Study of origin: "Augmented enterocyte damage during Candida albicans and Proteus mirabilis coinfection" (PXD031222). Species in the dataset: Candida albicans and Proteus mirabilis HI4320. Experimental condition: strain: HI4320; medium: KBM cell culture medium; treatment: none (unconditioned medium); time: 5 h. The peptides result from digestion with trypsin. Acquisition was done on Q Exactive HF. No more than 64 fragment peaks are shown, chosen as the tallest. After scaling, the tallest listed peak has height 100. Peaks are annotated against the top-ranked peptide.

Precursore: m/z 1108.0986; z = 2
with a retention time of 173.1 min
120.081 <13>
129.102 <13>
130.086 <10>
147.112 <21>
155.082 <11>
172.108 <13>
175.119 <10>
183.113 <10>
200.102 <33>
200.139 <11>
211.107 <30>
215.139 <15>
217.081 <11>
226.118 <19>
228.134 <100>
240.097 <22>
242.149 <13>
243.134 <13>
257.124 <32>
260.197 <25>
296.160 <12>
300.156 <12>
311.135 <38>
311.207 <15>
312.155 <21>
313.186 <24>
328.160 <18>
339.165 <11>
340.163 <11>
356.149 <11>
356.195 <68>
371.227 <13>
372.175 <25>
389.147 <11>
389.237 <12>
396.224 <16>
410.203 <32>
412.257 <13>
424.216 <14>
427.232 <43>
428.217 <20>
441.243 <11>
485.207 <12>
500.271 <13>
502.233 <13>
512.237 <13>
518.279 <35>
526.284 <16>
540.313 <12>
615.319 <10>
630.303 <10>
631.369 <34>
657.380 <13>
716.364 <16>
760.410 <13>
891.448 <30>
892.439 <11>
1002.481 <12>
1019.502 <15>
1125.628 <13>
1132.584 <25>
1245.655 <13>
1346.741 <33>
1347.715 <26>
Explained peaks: 147.112 y1 +K, 260.197 y2 +L, 389.237 y3 +E, 518.279 y4 +E, 631.369 y5 +I, 760.410 y6 +E, 891.448 y7 +M, 1019.502 y8 +Q, 1132.584 y9 +L, 1245.655 y10 +L, 1346.741 y11 +T, 228.134 b2 +VQ, 356.195 b3 +Q, 427.232 b4 +A, 540.313 b5 +L, 129.102 y1-H2O, 130.086 y1-NH3, 371.227 y3-H2O, 500.271 y4-H2O, 1002.481 y8-NH3, 211.107 b2-NH3, 339.165 b3-NH3, 410.203 b4-NH3, 200.139 a2, 172.108 internal-QA-CO, 200.102 internal-QA, 215.139 internal-TI, 217.081 internal-DT, 242.149 internal-LQ, 243.134 internal-EI, 257.124 internal-QQ, 300.156 internal-ALD, 313.186 internal-QAL, 328.160 internal-QQA, 372.175 internal-EIE, 389.147 internal-QME, 428.217 internal-QALD, 441.243 internal-QQAL, 502.233 internal-LQME
Likeliest peptide: VQQALDTITLLQMEIEELK
Posterior probability: 99%
Modified residues: none
Calculated monoisotopic mass: 2214.1817 Da
Intensity explained: 70%
Cleavages seen: 15 of 18
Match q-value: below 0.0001
Order not fixed by the main ion series: V1-Q2, D6-I8